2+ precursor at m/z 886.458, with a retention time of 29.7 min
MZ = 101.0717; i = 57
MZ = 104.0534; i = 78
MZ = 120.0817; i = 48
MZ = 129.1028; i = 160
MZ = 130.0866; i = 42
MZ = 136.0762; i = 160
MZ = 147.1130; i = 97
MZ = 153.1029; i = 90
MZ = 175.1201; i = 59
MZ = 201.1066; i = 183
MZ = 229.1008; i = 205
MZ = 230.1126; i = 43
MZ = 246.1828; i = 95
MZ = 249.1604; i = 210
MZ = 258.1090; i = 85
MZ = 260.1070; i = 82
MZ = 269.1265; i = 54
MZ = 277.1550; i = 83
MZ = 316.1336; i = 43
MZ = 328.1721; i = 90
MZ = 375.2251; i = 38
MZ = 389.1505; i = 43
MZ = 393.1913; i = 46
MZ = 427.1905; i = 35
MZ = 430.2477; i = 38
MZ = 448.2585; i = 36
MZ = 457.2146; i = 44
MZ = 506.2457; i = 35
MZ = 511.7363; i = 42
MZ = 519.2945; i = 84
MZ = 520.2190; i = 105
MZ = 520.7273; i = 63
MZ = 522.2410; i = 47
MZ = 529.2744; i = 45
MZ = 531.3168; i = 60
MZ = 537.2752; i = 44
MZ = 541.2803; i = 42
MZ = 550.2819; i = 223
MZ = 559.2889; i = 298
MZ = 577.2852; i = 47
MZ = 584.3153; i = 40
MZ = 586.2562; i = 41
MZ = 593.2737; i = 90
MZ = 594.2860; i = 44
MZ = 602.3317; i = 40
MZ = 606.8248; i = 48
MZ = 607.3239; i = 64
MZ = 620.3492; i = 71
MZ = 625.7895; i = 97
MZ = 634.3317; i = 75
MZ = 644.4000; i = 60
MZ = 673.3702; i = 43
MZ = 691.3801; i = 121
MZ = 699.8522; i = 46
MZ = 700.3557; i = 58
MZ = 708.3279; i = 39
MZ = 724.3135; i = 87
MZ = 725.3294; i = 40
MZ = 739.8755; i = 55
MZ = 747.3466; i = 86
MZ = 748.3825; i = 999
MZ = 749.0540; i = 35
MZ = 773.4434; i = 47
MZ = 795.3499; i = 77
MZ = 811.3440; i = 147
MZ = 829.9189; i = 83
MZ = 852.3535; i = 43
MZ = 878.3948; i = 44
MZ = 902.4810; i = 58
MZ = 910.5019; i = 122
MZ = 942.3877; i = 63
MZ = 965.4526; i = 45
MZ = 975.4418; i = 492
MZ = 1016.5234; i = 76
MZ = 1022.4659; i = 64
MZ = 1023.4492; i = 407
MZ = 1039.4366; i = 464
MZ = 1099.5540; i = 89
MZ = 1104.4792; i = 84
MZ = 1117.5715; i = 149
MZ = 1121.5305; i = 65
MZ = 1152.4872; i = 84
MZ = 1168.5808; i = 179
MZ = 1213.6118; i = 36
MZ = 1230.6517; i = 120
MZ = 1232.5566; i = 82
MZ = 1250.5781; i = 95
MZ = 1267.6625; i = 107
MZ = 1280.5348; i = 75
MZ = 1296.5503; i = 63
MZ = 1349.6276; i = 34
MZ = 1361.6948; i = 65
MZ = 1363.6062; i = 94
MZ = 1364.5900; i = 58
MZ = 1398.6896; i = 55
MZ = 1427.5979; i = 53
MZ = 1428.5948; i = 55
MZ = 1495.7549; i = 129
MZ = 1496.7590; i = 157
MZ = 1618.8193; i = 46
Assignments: 104.0534 -> Imm-M, 129.1028 -> y1-H2O, 130.0866 -> y1-NH3, 136.0762 -> Imm-Y, 147.1130 -> y1, 246.1828 -> y2, 249.1604 -> a2, 277.1550 -> b2, 328.1721 -> internal PMV, 375.2251 -> y3, 457.2146 -> internal PMVE, 531.3168 -> y5, 586.2562 -> internal PMVEE, 634.3317 -> y11 2+, 644.4000 -> y6, 699.8522 -> y12 2+, 700.3557 -> y12 2+ M+1, 739.8755 -> y13-NH3 2+, 748.3825 -> y13 2+, 773.4434 -> y7, 829.9189 -> y14 2+, 910.5019 -> y8, 1168.5808 -> y10, 1267.6625 -> y11, 1398.6896 -> y12, 1495.7549 -> y13, 1496.7590 -> y13 M+1
Peptide call: LYPMVEEHELGVEVK, probability 99%
Mods: none
Molecular formula: C80H126N18O25S
Intensity explained: 34%
Backbone bonds with an ion: 12 of 14
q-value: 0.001
Source protein: Fe-S oxidoreductase (SAMN02745219_00879, A0A1M6DAP5)

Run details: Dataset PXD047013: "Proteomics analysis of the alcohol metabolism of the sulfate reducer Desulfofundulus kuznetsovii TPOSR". The sample is from Desulfofundulus sp. TPOSR. Sample conditions: strain: TPOSR (DSM 110707); genome: GCF_011393055.1; material: cells; treatment: lactate (20 mM) as electron donor; time: mid-exponential phase. Cleavage enzyme: trypsin. How were the spectra acquired? On Orbitrap Exploris 480, using HCD.